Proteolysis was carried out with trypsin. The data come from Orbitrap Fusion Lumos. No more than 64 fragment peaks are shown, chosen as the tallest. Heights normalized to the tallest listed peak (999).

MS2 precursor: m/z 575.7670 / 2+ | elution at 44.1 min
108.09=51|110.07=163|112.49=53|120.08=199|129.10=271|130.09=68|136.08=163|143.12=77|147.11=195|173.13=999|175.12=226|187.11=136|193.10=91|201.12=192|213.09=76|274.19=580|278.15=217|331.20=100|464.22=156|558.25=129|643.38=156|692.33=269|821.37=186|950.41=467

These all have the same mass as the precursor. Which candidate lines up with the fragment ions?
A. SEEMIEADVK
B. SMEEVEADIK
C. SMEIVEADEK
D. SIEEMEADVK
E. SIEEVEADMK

Result: E, SIEEVEADMK. b and y ions with a match: 1 for A, 1 for B, 1 for C, 5 for D and 7 for E.

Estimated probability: 99%
What each peak is: 173.13 a2, 950.41 y8, 129.10 y1-H2O, 692.33 y6, 278.15 y2, 147.11 y1, 201.12 b2, 821.37 y7, 464.22 y4, 130.09 y1-NH3